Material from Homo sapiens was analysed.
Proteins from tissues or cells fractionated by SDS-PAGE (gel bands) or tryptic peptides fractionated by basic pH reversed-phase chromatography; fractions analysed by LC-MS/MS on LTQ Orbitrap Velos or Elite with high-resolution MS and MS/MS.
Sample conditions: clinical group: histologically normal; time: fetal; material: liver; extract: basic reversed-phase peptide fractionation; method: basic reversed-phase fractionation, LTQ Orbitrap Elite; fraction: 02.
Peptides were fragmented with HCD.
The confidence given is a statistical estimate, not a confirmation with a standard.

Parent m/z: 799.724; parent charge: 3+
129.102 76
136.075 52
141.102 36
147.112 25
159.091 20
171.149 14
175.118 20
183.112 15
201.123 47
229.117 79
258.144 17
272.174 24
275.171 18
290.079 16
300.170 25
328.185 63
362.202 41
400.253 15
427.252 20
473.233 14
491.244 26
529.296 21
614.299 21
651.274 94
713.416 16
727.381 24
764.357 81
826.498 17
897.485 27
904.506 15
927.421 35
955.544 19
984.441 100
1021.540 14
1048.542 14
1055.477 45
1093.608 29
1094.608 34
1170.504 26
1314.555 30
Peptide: IDVVKTGIEQGSDAGYLC(+57.02)ESQK - near certain
Monoisotopic mass: 2396.1530 Da
Intensity explained: 73%
Source protein: Trifunctional enzyme subunit alpha, mitochondrial (HADHA, P40939)
Residues: 305-326
Taxon: Homo sapiens
Explained peaks: y1-18 (129.102) | immonium Y (136.075) | y1 (147.112) | a2 (201.123) | b2 (229.117) | y2-17 (258.144) | y2 (275.171) | C(+57.02)E internal (290.079) | b3 (328.185) | y3 (362.202) | KTGI internal (400.253) | b4 (427.252) | y4-18 (473.233) | y4 (491.244) | y5 (651.274) | b7 (713.416) | y6 (764.357) | b8 (826.498) | y7 (927.421) | b9 (955.544) | y8 (984.441) | y9 (1055.477) | y10 (1170.504) | y12 (1314.555)
Further peaks fit a co-eluting peptide: IWNSSLQTNKEPVGILTSNHR (3+, m/z 798.76): y1 (175.118) | b2 (300.170) | y5 (614.299) | y6 (727.381) | y8 (897.485) | y10 (1093.608)